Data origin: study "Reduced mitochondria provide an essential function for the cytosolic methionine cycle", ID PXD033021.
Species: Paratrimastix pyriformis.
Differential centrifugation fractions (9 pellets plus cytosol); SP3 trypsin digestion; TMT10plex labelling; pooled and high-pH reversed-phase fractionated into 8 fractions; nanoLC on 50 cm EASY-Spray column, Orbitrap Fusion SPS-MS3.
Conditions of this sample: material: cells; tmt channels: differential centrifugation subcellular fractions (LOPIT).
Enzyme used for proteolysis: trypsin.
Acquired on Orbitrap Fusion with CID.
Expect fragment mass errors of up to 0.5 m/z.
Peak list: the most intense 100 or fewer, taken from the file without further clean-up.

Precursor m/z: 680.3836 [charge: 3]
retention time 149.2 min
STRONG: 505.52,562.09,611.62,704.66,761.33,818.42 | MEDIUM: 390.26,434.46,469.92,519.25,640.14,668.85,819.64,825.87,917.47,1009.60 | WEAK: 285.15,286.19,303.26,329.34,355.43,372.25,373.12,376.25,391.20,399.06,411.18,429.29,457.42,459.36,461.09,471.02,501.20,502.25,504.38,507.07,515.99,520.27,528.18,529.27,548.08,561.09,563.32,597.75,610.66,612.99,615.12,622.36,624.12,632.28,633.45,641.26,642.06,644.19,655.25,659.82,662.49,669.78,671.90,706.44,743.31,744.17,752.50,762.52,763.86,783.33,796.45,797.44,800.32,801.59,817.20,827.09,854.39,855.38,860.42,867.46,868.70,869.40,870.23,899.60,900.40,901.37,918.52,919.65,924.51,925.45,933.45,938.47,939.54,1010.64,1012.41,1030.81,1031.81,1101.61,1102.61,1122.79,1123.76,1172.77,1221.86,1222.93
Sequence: (tmt)-VQPEIAAAIVGELESQR
Assignment confidence: 0.99
Alternative assignments: none close
PTMs: a TMT 6/10/11-plex tag on the N-terminus
Formula: C86[13C]4H152N23[15N]O29
Theoretical neutral mass: 2038.1262 Da
Precursor error: +1.4 ppm
Bond coverage: 12 of 16
Measured neutral mass: 2038.129 Da
Order taken from the database: V1-Q2, P3-I5, Q16-R17
Labelled peaks: 303.26 [y2]; 390.26 [y3]; 391.20 [y3 isotope]; 429.29 [a2]; 434.46 [b6++]; 457.42 [b2]; 459.36 [y8++]; 469.92 [b7++]; 501.20 [y4-H2O]; 505.52 [b8++]; 515.99 [y9++]; 519.25 [y4]; 520.27 [y4 isotope]; 562.09 [b9++]; 611.62 [b10++]; 632.28 [y5]; 633.45 [y5 isotope]; 640.14 [b11++]; 704.66 [b12++]; 761.33 [y6]; 762.52 [y6 isotope]; 796.45 [b5]; 797.44 [b5 isotope]; 800.32 [y7-H2O]; 818.42 [y7]; 825.87 [b14++]; 917.47 [y8]; 918.52 [y8 isotope]; 938.47 [b7]; 1009.60 [b8]; 1010.64 [b8 isotope]; 1122.79 [b9]